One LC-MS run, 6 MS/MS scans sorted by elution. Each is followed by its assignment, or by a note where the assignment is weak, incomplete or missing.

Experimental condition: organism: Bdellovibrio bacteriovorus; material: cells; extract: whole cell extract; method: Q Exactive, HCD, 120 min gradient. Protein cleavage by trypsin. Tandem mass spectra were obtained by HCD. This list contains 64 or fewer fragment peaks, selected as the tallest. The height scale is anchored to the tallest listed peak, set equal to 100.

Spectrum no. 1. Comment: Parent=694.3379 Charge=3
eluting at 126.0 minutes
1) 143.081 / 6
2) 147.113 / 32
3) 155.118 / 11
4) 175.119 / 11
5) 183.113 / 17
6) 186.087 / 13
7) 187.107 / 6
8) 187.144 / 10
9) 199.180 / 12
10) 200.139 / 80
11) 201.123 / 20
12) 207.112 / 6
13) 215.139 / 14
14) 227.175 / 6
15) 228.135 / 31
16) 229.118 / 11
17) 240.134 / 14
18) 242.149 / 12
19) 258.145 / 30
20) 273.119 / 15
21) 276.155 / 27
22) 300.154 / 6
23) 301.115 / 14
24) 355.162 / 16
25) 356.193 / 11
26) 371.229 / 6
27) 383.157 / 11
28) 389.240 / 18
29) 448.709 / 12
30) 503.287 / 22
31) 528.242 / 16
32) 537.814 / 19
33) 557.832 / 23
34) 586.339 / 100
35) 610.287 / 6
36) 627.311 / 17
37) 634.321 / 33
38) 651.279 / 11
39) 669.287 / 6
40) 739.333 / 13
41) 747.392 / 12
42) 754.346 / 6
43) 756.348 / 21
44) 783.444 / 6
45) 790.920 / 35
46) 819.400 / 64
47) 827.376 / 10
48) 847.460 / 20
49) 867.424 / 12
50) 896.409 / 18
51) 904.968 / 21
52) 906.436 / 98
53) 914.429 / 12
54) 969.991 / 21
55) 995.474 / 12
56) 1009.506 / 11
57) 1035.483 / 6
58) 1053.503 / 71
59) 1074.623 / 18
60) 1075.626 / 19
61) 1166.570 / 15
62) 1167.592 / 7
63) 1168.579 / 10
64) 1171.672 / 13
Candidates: {"NIQGDVEASLFSGQMNIEK isolated at M+1": 0.99}
Chemical formula: C88H142N24O32S | Bonds covered: 14 of 18 | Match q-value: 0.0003 | Source protein: DUF4097 domain-containing protein (B9G79_08675, A0A1Z3N850) | Position in protein: 183-201 | Precursor neutral mass: 2079.992 Da (M+1 peak)
Identified fragments:
* 906.44 = y8
* 200.14 = a2
* 1053.50 = y9
* 819.40 = y7
* 634.32 = y5
* 147.11 = y1
* 228.14 = b2
* 258.15 = y2-H2O
* 276.16 = y2
* 503.29 = y4
* 756.35 = b7
* 201.12 = int(SL)
* 896.41 = b9-H2O
* 389.24 = y3
* 627.31 = b6
* 183.11 = int(SL-H2O)
* 528.24 = b5
* 273.12 = int(SGQ)
* 301.12 = int(QGD)
* 739.33 = b7-NH3
* 186.09 = int(QG)
* 914.43 = b9
* 242.15 = int(IQ)
* 356.19 = b3
* 1009.51 = b10-H2O
* 229.12 = int(VE)
* 1035.48 = y9-H2O
* 610.29 = b6-NH3
* 300.15 = int(VEA)
* 371.23 = y3-H2O

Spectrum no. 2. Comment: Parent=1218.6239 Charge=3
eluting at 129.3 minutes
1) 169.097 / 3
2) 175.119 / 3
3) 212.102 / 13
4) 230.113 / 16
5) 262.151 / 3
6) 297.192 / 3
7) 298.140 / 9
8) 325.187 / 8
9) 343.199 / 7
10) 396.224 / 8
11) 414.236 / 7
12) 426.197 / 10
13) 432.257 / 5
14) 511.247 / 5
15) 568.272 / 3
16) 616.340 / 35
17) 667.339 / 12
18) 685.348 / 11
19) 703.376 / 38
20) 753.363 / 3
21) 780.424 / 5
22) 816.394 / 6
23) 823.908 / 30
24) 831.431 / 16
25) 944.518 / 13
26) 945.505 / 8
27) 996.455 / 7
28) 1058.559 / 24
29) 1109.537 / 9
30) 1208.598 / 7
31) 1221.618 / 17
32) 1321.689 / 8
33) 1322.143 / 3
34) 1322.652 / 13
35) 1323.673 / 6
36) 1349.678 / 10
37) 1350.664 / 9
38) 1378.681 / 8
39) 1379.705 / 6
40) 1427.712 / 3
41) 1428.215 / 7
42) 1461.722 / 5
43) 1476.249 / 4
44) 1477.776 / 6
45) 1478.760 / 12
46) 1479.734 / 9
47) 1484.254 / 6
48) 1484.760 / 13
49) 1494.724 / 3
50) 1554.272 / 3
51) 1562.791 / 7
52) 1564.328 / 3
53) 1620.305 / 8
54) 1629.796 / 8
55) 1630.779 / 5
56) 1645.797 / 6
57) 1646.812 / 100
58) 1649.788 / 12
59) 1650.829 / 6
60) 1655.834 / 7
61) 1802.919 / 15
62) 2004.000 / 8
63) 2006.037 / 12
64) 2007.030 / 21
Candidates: {"GATLADGVLVIN(+0.98)EHMQSLGVPAEQYNLQSPSGLSR isolated at M+1": 0.70, "GATLADGVLVINEHMQ(+0.98)SLGVPAEQYNLQSPSGLSR isolated at M+1": 0.20}
Source protein: D-Ala-D-Ala carboxypeptidase 3 (S13) family (dacB, Q6MIC0) | Position in protein: 297-331 | Precursor neutral mass: 3652.850 Da (M+1 peak)
Identified fragments for the leading candidate:
* 1646.81 = y15
* 703.38 = y7
* 616.34 = y6
* 823.91 = y15 2+
* 1058.56 = y10
* 2007.03 = b20
* 1221.62 = y11
* 831.43 = y8
* 230.11 = b3
* 1802.92 = y17
* 944.52 = y9
* 1484.76 = y27 2+
* 1322.65 = y24 2+ iso1
* 212.10 = b3-H2O
* 667.34 = b8-H2O
* 685.35 = b8
* 426.20 = int(PAEQ)
* 1349.68 = y12
* 298.14 = int(PAE)
* 1629.80 = y15-NH3
* 325.19 = b4-H2O
* 1378.68 = y25 2+
* 396.22 = b5-H2O
* 1620.31 = y30 2+
* 1655.83 = y31 2+
* 1562.79 = y29 2+
* 1428.22 = y26 2+
* 343.20 = b4
* 414.24 = b5
* 1650.83 = b16
* 432.26 = y4
* 1630.78 = b32-H2O 2+
* 1461.72 = y13-NH3
* 780.42 = b9-H2O
* 511.25 = b6-H2O
* 1476.25 = y27-NH3 2+
* 169.10 = int(PA)
* 262.15 = y2
* 568.27 = b7-H2O
* 753.36 = b15-NH3 2+
* 175.12 = y1
* 1322.14 = y24 2+
* 1554.27 = y29-NH3 2+

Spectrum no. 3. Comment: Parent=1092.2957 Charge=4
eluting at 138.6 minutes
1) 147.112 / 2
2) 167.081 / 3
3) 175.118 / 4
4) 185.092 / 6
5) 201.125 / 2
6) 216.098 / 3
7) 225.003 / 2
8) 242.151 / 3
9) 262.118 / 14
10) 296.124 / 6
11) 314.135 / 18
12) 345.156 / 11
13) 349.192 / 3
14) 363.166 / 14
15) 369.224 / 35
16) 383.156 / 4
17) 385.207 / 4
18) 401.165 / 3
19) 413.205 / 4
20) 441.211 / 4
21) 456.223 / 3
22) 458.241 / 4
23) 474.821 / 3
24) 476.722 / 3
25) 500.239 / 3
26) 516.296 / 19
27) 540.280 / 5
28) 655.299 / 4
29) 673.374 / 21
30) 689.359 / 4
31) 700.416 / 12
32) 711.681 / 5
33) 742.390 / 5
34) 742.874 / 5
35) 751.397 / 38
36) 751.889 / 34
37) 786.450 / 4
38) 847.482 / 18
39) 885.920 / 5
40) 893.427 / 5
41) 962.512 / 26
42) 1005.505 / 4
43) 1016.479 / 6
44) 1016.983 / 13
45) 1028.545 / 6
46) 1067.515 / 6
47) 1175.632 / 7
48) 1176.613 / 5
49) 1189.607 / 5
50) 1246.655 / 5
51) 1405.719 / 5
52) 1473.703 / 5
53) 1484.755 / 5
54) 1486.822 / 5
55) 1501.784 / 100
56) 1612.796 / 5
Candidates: {"FNTINTVSYDHPDPSIFTVLTSPSEVPGTANVDFAIFPPR isolated at M+3": 0.80, "FNTIN(+0.98)TVSYDHPDPSIFTVLTSPSEVPGTANVDFAIFPPR isolated at M+2": 0.10}
The 1 Da shift has two readings: isotope or deamidation.
Source protein: Homogentisate 1,2-dioxygenase (B9G79_03425, A0A1Z3N5K5) | Position in protein: 289-328 | Precursor neutral mass: 4365.154 Da (M+3 peak)
Identified fragments for the leading candidate:
* 1501.78 = y14
* 751.40 = y14 2+
* 369.22 = y3
* 962.51 = y8
* 516.30 = y4
* 847.48 = y7
* 314.14 = int(PSE)
* 363.17 = b3
* 262.12 = b2
* 1016.98 = b18-NH3 2+
* 700.42 = y6
* 345.16 = b3-H2O
* 1175.63 = y10
* 185.09 = int(PS)
* 1016.48 = b18-H2O 2+
* 296.12 = int(PSE-H2O)
* 1484.76 = y14-NH3
* 742.87 = y14-NH3 2+
* 1246.66 = y11
* 540.28 = int(PGTANV)
* 742.39 = y14-H2O 2+
* 458.24 = b4-H2O
* 413.21 = int(DPSI)
* 441.21 = int(PGTAN)
* 175.12 = y1
* 216.10 = int(NT)
* 167.08 = int(PS-H2O)
* 401.17 = int(SPSE)
* 201.13 = int(TV)

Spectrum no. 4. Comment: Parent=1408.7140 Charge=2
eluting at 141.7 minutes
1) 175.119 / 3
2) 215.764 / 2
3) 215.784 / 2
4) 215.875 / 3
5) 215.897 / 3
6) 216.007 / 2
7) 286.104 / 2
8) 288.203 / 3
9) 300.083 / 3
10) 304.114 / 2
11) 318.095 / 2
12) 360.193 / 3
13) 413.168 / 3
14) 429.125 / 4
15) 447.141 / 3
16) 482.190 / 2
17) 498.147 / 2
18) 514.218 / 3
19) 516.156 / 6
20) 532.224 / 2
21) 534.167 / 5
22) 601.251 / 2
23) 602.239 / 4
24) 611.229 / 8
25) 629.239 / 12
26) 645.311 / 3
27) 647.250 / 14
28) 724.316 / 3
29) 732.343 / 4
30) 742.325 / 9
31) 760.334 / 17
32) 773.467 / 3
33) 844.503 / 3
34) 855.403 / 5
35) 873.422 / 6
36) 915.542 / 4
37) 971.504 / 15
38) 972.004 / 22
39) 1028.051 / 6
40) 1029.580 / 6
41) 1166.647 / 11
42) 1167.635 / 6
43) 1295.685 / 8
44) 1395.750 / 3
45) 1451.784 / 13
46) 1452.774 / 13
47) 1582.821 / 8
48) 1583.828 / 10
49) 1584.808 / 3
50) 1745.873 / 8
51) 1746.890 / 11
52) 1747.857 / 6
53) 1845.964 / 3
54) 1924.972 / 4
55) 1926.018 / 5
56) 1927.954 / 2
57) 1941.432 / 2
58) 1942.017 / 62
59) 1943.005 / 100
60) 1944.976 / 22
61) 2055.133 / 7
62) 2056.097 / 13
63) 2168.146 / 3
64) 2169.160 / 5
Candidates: {"DDSESLLLPVYMGVEHNAASWLVLR isolated at M+2": 0.99}
Chemical formula: C126H196N32O39S | Bonds covered: 17 of 24 | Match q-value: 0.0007 | Source protein: Major outer membrane protein (Bd0427, Q6MQN4) | Position in protein: 261-285 | Precursor neutral mass: 2815.413 Da (M+2 peak)
Identified fragments:
* 1943.01 = y17 iso1
* 1942.02 = y17
* 972.00 = y17 2+ iso1
* 760.33 = b7
* 971.50 = y17 2+
* 647.25 = b6
* 1451.78 = y13
* 629.24 = b6-H2O
* 1746.89 = y15 iso1
* 1166.65 = y10
* 1583.83 = y14 iso1
* 742.33 = b7-H2O
* 1745.87 = y15
* 1582.82 = y14
* 1295.69 = y11
* 516.16 = b5-H2O
* 1029.58 = y9
* 873.42 = b8
* 1028.05 = y18 2+
* 534.17 = b5
* 855.40 = b8-H2O
* 2169.16 = y19 iso1
* 429.13 = b4-H2O
* 915.54 = y8
* 732.34 = a7
* 1924.97 = y17-NH3
* 360.19 = int(PVY)
* 773.47 = y6
* 447.14 = b4
* 844.50 = y7
* 288.20 = y2
* 175.12 = y1
* 2168.15 = y19
* 300.08 = b3-H2O
* 286.10 = int(SES-H2O)
* 318.10 = b3
* 304.11 = int(SES)

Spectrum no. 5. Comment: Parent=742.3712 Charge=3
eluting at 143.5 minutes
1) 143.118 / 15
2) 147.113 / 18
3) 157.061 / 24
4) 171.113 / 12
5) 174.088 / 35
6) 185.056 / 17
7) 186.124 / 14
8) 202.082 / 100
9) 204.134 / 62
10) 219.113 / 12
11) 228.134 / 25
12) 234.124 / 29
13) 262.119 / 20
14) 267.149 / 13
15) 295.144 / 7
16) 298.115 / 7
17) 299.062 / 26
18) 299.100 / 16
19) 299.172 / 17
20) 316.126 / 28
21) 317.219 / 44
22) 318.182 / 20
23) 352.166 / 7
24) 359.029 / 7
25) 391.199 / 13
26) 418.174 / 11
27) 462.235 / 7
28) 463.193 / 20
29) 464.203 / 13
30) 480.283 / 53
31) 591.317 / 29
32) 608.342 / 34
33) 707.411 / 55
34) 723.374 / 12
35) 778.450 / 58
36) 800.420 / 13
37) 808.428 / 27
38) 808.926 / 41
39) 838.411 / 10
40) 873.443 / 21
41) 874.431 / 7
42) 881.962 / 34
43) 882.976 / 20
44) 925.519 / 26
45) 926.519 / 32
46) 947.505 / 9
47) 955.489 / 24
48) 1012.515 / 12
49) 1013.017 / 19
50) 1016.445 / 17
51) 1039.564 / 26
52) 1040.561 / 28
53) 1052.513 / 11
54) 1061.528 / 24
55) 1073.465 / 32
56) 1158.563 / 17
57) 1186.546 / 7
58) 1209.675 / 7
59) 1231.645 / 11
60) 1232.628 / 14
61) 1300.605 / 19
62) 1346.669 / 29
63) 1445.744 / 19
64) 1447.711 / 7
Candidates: {"NSNFFGLVDGLNFAVQYLGK with a sodium ion in place of a proton (+21.982 Da) (unlocalised)": 0.90}
Source protein: Outer membrane porin F (ompF, P02931) | Position in protein: 163-182 | Precursor neutral mass: 2224.092 Da
Identified fragments:
* 202.08 = b2
* 204.13 = y2
* 778.45 = y7
* 707.41 = y6
* 480.28 = y4
* 317.22 = y3
* 808.93 = y15 2+ iso1
* 174.09 = a2
* 608.34 = y5
* 881.96 = y16 2+
* 1073.47 = b10
* 234.12 = int(NF-CO)
* 591.32 = y5-NH3
* 1346.67 = y12
* 1040.56 = y9 iso1
* 316.13 = b3
* 808.43 = y15 2+
* 1039.56 = y9
* 925.52 = y8
* 228.13 = int(LN)
* 955.49 = y17 2+
* 873.44 = y16-NH3 2+
* 463.19 = b4
* 318.18 = int(FGL)
* 262.12 = int(NF)
* 1013.02 = y18 2+ iso1
* 1300.61 = b12
* 1445.74 = y13
* 147.11 = y1
* 185.06 = b2-NH3
* 1158.56 = a11
* 299.17 = int(AVQ)
* 1016.45 = b9
* 299.10 = b3-NH3
* 143.12 = int(GL-CO)
* 186.12 = y2-H2O
* 267.15 = int(FF-CO)
* 391.20 = int(VQY)
* 171.11 = int(GL)
* 723.37 = y13 2+
* 1012.52 = y18 2+
* 219.11 = int(FA)
* 462.24 = int(AVQY)
* 1209.68 = y11
* 298.12 = b3-H2O
* 295.14 = int(FF)
* 1186.55 = b11
* 352.17 = int(FFG)

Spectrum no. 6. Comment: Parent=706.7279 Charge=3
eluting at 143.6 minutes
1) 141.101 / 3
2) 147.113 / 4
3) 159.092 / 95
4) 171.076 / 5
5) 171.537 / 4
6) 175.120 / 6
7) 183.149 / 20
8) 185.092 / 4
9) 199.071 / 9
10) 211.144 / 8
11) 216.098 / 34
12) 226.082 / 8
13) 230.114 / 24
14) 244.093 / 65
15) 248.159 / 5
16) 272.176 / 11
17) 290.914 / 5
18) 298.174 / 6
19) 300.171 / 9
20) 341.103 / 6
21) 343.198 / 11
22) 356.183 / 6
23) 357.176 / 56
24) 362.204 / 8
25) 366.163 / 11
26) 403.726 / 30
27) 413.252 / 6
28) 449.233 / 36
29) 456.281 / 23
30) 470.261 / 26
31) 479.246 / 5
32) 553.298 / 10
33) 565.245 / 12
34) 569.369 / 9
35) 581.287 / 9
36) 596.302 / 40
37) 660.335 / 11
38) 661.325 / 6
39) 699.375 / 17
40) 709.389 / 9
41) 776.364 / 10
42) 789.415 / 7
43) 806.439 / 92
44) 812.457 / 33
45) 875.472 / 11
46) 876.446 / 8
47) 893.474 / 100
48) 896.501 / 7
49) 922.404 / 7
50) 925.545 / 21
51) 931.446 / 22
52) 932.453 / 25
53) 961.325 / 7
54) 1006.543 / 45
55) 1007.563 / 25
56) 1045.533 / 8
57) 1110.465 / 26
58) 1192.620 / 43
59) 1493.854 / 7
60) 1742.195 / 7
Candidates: {"NEIITQILWLSPLFSNTK isolated at M+1": 0.99}
Chemical formula: C99H157N23O28 | Bonds covered: 15 of 17 | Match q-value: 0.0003 | Source protein: Uncharacterized protein (Bd2876, Q6MJA5) | Position in protein: 192-209 | Precursor neutral mass: 2117.162 Da (M+1 peak)
Identified fragments:
* 893.47 = y8
* 159.09 = Imm-W
* 806.44 = y7
* 244.09 = b2
* 357.18 = b3
* 1006.54 = y9
* 1192.62 = y10
* 596.30 = y5
* 449.23 = y4
* 216.10 = a2
* 812.46 = b7
* 403.73 = y7 2+
* 470.26 = b4
* 230.11 = int(TQ)
* 456.28 = int(IITQ)
* 925.55 = b8
* 183.15 = int(PL-CO)
* 699.38 = b6
* 875.47 = y8-H2O
* 343.20 = int(ITQ)
* 660.34 = int(PLFSNT)
* 272.18 = int(LW-CO)
* 553.30 = b5-H2O
* 300.17 = int(LW)
* 709.39 = y6
* 226.08 = b2-H2O
* 362.20 = y3
* 876.45 = y8-NH3
* 211.14 = int(PL)
* 789.42 = y7-NH3
* 298.17 = int(LSP)
* 413.25 = int(ILW)
* 248.16 = y2
* 147.11 = y1
* 185.09 = int(SP)